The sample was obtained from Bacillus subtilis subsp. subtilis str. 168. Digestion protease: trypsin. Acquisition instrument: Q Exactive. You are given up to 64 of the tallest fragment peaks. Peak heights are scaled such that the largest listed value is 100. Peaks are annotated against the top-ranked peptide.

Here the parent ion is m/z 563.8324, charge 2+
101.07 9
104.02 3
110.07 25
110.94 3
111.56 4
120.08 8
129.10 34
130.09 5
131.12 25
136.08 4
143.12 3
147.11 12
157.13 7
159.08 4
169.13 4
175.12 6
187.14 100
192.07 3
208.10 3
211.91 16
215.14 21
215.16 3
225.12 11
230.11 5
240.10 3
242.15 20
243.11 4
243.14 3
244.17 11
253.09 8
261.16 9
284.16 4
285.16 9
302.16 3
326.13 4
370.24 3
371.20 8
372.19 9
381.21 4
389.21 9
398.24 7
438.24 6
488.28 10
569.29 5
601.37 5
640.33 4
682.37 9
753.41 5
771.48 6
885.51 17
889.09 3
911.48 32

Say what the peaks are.
101.07 [imm. Q] | 129.10 [y1-H2O+] | 130.09 [y1-NH3+] | 147.11 [y1+] | 225.12 [b2-NH3+] | 242.15 [b2+] | 243.14 [y2-H2O+] | 261.16 [y2+] | 285.16 [internal NGL] | 371.20 [y3-H2O+] | 372.19 [y3-NH3+] | 389.21 [y3+] | 398.24 [internal NGLL] | 488.28 [y4+] | 601.37 [y5+] | 771.48 [y7+] | 885.51 [y8+]

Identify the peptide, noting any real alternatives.
IQNGLLVQNK
Match probability: 99%

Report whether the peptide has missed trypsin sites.
None were missed.

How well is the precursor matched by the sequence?
The calculated value is m/z 563.8326, and the resulting error is -0.3 ppm.

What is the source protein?
SacPA operon antiterminator (sacT, P26212), residues 105 to 114.

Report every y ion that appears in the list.
y1, y2, y3, y4, y5, y7 and y8.